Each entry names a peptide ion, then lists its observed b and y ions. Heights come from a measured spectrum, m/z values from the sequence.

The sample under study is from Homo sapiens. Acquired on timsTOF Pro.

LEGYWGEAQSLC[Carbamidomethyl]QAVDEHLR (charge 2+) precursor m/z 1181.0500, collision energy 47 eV
425.2619 : 82 y3; 554.3045 : 100 y4; 649.2980 : 47 b5; 669.3315 : 32 y5; 835.3621 : 53 b7
967.4955 : 24 y8; 1127.5262 : 70 y9; 1526.7380 : 11 y13

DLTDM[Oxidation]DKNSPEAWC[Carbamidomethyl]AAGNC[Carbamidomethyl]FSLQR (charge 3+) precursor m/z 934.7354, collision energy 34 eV
303.1775 : 57 y2; 330.1660 : 90 b3; 503.2936 : 51 y4; 567.2426 : 66 b10++; 592.2283 : 54 b5
650.3621 : 65 y5; 667.2825 : 76 b12++; 735.3243 : 56 y12++; 770.8428 : 74 y13++; 835.3502 : 45 b7
840.3375 : 48 b14++; 875.8560 : 55 b15++; 883.8905 : 30 y15++; 911.3746 : 100 b16++; 924.4356 : 12 y7
981.4571 : 11 y8; 996.9067 : 76 b18++; 1052.4941 : 86 y9; 1105.9889 : 39 y19++; 1123.5312 : 85 y10
1237.0201 : 50 y21++; 1262.5205 : 84 b11; 1287.5439 : 64 y22++; 1333.5576 : 26 b12

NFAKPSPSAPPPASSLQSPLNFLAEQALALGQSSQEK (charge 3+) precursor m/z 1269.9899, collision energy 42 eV
415.2138 : 53 b8++; 578.2780 : 41 y5; 645.3355 : 32 b6; 706.3366 : 50 y6; 763.3581 : 100 y7
839.4334 : 68 b17++; 876.4421 : 86 y8; 882.9494 : 76 b18++; 900.4574 : 37 b9; 947.4792 : 15 y9
1022.5391 : 65 y19++; 1060.5634 : 17 y10; 1118.5735 : 31 b22++; 1131.6005 : 47 y11; 1175.1155 : 99 b23++
1191.6157 : 79 b12; 1230.1425 : 41 y23++; 1275.1554 : 14 b25++; 1339.1847 : 94 b26++; 1374.7032 : 59 b27++
1454.7562 : 63 y28++; 1459.7388 : 42 y14

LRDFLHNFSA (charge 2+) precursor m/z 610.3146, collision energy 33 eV
270.1924 : 9 b2; 324.1554 : 8 y3; 385.2194 : 14 b3; 532.2878 : 9 b4; 575.2573 : 2 y5
645.3719 : 100 b5; 688.3413 : 4 y6; 782.4308 : 35 b6; 835.4097 : 4 y7; 896.4737 : 18 b7
950.4366 : 2 y8; 1043.5421 : 9 b8

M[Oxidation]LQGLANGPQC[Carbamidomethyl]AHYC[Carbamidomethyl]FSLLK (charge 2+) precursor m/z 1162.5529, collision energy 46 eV
389.1853 : 34 b3; 446.2068 : 100 b4; 559.2908 : 88 b5; 607.3813 : 39 y5; 630.3279 : 59 b6
744.3709 : 20 b7; 767.4120 : 77 y6; 1138.5714 : 69 y9; 1394.6304 : 17 b13; 1580.7349 : 16 y13

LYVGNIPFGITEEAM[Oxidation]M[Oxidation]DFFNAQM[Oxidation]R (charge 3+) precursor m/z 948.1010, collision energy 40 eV
261.1287 : 54 y4++; 277.1547 : 66 b2; 322.1544 : 60 y2; 376.2231 : 22 b3; 450.2129 : 58 y3
521.2501 : 57 y4; 547.2875 : 72 b5; 596.2497 : 21 y9++; 635.2930 : 48 y5; 660.3715 : 57 b6
669.7674 : 48 y10++; 769.8073 : 50 y12++; 782.3614 : 34 y6; 834.3286 : 24 y13++; 929.4298 : 15 y7
961.5142 : 54 b9; 969.9052 : 62 y16++; 1044.4568 : 11 y8; 1074.5983 : 46 b10; 1091.9657 : 100 y18++
1191.4922 : 52 y9; 1283.5742 : 41 y22++; 1433.7311 : 70 b13; 1504.7682 : 78 b14

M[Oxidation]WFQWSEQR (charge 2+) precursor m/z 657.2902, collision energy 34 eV
303.1775 : 34 y2; 334.1220 : 30 b2; 432.2201 : 36 y3; 481.1904 : 82 b3; 519.2521 : 80 y4
609.2490 : 37 b4; 705.3315 : 100 y5; 795.3283 : 5 b5; 833.3900 : 44 y6; 980.4584 : 44 y7
1166.5377 : 13 y8